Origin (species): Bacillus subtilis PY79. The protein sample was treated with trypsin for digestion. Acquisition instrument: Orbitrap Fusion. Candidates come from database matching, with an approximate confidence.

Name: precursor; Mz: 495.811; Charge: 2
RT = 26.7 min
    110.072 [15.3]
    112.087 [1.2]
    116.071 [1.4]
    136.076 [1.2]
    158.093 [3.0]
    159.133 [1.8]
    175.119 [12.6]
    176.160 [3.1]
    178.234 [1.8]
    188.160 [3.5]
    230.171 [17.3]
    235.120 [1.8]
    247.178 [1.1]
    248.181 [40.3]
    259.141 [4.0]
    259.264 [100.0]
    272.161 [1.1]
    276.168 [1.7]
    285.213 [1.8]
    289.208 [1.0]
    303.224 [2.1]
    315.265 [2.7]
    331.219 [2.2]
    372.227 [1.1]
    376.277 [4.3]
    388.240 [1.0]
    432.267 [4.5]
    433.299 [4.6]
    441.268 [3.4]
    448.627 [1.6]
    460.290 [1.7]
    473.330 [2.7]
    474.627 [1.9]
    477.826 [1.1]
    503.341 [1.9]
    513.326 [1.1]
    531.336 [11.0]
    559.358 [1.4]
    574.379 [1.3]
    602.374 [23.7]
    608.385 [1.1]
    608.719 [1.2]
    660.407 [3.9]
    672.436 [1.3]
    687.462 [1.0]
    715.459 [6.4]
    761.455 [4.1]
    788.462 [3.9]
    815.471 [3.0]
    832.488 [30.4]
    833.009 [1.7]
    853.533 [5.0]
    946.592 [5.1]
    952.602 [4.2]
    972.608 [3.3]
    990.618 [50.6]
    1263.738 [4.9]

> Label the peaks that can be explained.
175.119 -> y1, 276.168 -> y2, 460.290 -> y4, 559.358 -> y5, 660.407 -> y6, 331.219 -> b1, 432.267 -> b2, 531.336 -> b3, 602.374 -> b4, 715.459 -> b5, 158.093 -> y1-NH3, 259.141 -> y2-NH3, 372.227 -> y3-NH3, 513.326 -> b3-H2O, 303.224 -> a1, 503.341 -> a3, 574.379 -> a4, 687.462 -> a5, 990.618 -> parent, 112.087 -> Imm-R-NH3, 230.171 -> whole tag

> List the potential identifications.
1) [+229.1629]-TTVAITR, 0.99

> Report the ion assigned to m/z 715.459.
The annotation at m/z 715.459 is b5, which stands for the first 5 residues (TTVAI), charge 1+.